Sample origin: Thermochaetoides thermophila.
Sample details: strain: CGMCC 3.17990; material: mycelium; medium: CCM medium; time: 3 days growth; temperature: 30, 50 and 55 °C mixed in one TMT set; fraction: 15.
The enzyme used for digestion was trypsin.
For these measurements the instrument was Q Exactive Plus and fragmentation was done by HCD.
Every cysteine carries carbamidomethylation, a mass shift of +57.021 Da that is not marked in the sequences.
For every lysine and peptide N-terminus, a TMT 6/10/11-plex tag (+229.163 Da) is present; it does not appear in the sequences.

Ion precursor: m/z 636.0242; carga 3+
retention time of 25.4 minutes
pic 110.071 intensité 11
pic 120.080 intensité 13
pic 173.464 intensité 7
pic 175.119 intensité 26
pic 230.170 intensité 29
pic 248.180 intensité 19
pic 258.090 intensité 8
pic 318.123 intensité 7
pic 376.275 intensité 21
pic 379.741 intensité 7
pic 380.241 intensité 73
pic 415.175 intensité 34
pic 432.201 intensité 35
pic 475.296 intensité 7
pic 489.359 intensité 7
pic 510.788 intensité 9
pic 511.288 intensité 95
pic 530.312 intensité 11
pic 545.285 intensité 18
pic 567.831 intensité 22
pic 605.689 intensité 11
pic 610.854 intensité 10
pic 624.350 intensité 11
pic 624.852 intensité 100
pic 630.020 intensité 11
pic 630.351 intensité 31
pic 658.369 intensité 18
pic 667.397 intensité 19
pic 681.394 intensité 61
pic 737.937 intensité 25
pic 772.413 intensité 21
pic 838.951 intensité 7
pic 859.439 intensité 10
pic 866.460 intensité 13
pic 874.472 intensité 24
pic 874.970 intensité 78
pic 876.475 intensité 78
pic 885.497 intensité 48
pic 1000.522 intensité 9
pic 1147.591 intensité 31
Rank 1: KGDFDLNLLPCR
Assignment confidence: firm, 99%
Molecular formula: C79[13C]8H142N20[15N]2O23S
Calculated mass: 1905.0548 Da
Error: -2.1 ppm
Source protein: Histone acetyltransferase type B catalytic subunit (CTHT_0069790, G0SHF0)
Residues: 235-246
Protein's organism: Chaetomium thermophilum
Neutral mass: 1905.051 Da
Order not fixed by the main ion series: K1-D3, P10-C11
Fragment assignments: 120.080 [imm(F)]; 175.119 [y(1)]; 230.170 [tag ion]; 258.090 [int(PC)]; 318.123 [y(2)-NH3]; 380.241 [b(3) 2+]; 415.175 [y(3)-NH3]; 432.201 [y(3)]; 511.288 [b(5) 2+]; 545.285 [y(4)]; 567.831 [b(6) 2+]; 624.852 [b(7) 2+]; 630.020 [prec-H2O 3+]; 630.351 [prec-NH3 3+]; 658.369 [y(5)]; 681.394 [b(8) 2+]; 737.937 [b(9) 2+]; 772.413 [y(6)]; 885.497 [y(7)]; 1000.522 [y(8)]; 1147.591 [y(9)]